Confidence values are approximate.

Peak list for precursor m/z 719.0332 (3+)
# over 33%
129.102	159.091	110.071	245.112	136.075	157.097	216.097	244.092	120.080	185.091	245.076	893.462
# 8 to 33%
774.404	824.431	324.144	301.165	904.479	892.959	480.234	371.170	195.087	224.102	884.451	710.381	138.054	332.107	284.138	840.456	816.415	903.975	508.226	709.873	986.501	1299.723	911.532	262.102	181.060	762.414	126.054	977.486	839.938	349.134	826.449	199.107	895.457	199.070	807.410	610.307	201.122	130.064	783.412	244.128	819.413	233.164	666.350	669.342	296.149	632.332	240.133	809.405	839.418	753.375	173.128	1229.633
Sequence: SPWHGFTIHRAKFIQSQD (99%)
Modifications: none | Elemental formula: C99H143N29O26 | Theoretical neutral mass: 2154.0759 Da | Mass error: +0.9 ppm | Matched intensity: 59% | Bond coverage: 9 of 17 | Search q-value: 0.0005 | Residues whose order the peaks leave open: S1-P2, G5-I8, H9-R10, A11-K12, I14-Q15, Q17-D18
Fragment assignments: 159.09 (immonium W), 110.07 (immonium H), 157.10 (a2), 216.10 (int(QS)), 244.09 (y2-18), 120.08 (immonium F), 185.09 (b2), 245.08 (y2-17), 893.46 (y15^2 isotope), 774.40 (b13-18^2), 824.43 (y14^2), 324.14 (int(WH)), 904.48 (b15^2 isotope), 892.96 (y15^2), 480.23 (a4), 371.17 (b3), 195.09 (int(HG)), 884.45 (y15-17^2), 710.38 (b12^2 isotope), 332.11 (y3-17), 284.14 (int(PW)), 903.98 (b15^2), 508.23 (b4), 709.87 (b12^2), 262.10 (y2), 977.49 (y16-17^2), 349.13 (y3), 895.46 (b15-17^2), 610.31 (b10^2), 783.41 (b13^2), 296.15 (int(WH-28)), 1229.63 (y10)

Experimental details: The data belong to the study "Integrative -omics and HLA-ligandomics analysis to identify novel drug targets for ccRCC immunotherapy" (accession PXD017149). The sample is from Homo sapiens. Sample preparation did not include digestion with a protease. The fragmentation method was HCD, and the measurements were made on LTQ Orbitrap.